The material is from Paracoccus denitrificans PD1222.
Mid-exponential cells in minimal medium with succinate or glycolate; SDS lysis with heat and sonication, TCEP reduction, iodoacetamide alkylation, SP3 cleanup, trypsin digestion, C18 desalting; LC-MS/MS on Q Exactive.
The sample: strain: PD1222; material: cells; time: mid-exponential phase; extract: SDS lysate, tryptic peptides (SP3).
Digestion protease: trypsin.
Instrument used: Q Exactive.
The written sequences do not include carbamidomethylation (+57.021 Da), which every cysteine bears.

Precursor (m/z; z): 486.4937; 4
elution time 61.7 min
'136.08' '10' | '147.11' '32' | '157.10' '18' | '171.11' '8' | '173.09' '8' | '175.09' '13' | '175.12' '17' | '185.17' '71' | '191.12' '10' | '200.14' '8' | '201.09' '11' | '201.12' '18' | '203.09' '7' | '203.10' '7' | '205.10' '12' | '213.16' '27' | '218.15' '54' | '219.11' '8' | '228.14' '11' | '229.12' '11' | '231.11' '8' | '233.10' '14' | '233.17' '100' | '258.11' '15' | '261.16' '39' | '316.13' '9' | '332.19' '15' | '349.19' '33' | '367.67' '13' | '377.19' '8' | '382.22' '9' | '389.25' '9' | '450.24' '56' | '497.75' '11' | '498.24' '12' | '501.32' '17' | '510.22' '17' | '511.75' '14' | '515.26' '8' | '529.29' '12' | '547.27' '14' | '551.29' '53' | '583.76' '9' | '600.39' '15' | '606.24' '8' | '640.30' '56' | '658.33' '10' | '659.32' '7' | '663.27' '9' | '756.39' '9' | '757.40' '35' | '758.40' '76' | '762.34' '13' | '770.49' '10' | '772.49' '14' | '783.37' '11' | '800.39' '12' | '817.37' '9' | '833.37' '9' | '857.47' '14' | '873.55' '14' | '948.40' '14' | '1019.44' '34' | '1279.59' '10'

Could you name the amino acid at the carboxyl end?
Lysine (K)

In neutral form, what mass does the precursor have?
A neutral mass of 1941.946 Da follows from (m/z − 1.00728) × 4.

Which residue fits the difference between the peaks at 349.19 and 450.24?
The interval measures 101.05 and matches threonine (T), residue mass 101.05.

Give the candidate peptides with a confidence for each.
LFAMEHHGVAADLTTMAK (high, 99%)

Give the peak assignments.
y1 (147.11) | y2 (218.15) | y3 (349.19) | y4 (450.24) | y5 (551.29) | b2 (261.16) | b3 (332.19) | b9(2+) (511.75) | b10(2+) (547.27) | b12 (1279.59) | b12(2+) (640.30) | y2-H2O (200.14) | y2-NH3 (201.12) | a2 (233.17) | int. GVA (228.14) | int. AAD (258.11)

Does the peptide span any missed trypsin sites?
No site was missed.

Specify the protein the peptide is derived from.
4-aminobutyrate aminotransferase apoenzyme (Pden_2338, A1B4I5), residues 248 to 265.

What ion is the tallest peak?
The peak at m/z 233.17 is the ion a2, which here means the first 2 residues (LF), charge 1+, minus CO.

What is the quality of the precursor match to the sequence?
Error +0.8 ppm vs. calculated m/z 486.4933.